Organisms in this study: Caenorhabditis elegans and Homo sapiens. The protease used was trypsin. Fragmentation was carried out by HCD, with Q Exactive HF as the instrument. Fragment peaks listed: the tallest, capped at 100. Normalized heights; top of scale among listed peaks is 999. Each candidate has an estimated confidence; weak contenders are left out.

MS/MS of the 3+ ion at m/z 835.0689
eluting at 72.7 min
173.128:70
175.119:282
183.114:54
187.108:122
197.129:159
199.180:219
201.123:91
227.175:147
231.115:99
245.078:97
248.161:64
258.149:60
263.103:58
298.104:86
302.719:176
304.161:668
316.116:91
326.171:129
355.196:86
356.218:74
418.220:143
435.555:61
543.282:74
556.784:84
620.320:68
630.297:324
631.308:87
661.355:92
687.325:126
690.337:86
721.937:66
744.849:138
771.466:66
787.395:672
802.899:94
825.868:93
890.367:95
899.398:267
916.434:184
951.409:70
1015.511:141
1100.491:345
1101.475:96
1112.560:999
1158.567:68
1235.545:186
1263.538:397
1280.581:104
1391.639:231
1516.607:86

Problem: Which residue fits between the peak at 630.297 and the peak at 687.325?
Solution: Taking the difference yields 57.028, in agreement with glycine (G), residue mass 57.021.

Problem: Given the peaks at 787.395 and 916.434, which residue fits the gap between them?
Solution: The spacing of 129.039 matches glutamate (E), whose residue mass is 129.043.

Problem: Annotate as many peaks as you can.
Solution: {"175.12": "y1+", "197.13": "int(PV)", "245.08": "int(DE)", "304.16": "y2+", "326.17": "int(PVE)", "418.22": "b3+", "556.78": "y10++", "630.30": "b5+", "687.33": "b6+", "690.34": "y6+", "744.85": "b14++", "787.40": "y7+", "802.90": "y15++", "899.40": "b8+", "916.43": "y8+", "1015.51": "y9+", "1100.49": "b11+", "1112.56": "y10+", "1235.55": "a12+", "1263.54": "b12+", "1391.64": "b13+"}

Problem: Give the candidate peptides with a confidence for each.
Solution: FRNPDGPDGSGYKPVEPGTIDER
Conf.: firm